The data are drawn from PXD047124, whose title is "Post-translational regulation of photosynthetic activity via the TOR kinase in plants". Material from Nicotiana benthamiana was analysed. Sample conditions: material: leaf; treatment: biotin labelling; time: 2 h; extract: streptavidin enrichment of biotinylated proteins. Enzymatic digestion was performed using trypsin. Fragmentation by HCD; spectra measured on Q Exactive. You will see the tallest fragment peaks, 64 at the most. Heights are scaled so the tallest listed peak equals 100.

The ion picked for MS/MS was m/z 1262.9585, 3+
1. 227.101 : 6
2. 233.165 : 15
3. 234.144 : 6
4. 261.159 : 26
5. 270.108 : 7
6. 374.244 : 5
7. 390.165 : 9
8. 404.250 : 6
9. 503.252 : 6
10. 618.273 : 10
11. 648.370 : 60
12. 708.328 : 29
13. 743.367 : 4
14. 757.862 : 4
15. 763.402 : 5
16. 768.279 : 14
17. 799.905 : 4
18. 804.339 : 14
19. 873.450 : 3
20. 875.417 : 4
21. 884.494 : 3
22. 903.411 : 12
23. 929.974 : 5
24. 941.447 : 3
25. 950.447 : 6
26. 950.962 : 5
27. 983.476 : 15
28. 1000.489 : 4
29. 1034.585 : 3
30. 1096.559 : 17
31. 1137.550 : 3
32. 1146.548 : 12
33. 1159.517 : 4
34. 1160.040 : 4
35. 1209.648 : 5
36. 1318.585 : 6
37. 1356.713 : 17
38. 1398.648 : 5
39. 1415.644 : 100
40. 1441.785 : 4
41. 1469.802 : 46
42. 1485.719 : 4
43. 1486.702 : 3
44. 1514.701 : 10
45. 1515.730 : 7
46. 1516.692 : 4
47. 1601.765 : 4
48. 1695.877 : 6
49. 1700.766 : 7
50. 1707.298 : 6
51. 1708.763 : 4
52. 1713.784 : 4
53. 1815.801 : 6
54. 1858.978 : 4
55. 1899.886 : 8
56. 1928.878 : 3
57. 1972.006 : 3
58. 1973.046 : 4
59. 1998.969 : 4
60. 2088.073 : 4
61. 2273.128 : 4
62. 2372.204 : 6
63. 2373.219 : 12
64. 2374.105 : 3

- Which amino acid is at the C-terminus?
  Lysine, K.

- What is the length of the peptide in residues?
  Residues: 34.

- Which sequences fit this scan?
  - IFLPDGLLDRSEIPEYLN(+0.98)GEVPGDYGYDPFGLSK (98%)

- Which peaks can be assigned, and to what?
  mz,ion
227.101,int(PE)
233.165,a2
234.144,y2
261.159,b2
270.108,int(PDG)
374.244,b3
390.165,int(PEY)
404.250,y4
503.252,int(IPEY)
618.273,int(PEYLN(+0.98))
648.370,y6
708.328,y13^2
757.862,y14^2
763.402,y7
929.974,b16^2
983.476,y9
1146.548,y10
1159.517,y21^2
1209.648,b11-H2O
1318.585,y12
1356.713,b12
1398.648,y13-NH3
1415.644,y13
1469.802,b13
1514.701,y14
1695.877,b15
1700.766,y16
1707.298,y31^2
1815.801,y17
1858.978,b16
1928.878,y18
1972.006,b17
2273.128,b20
2372.204,b21
2373.219,b21 isotope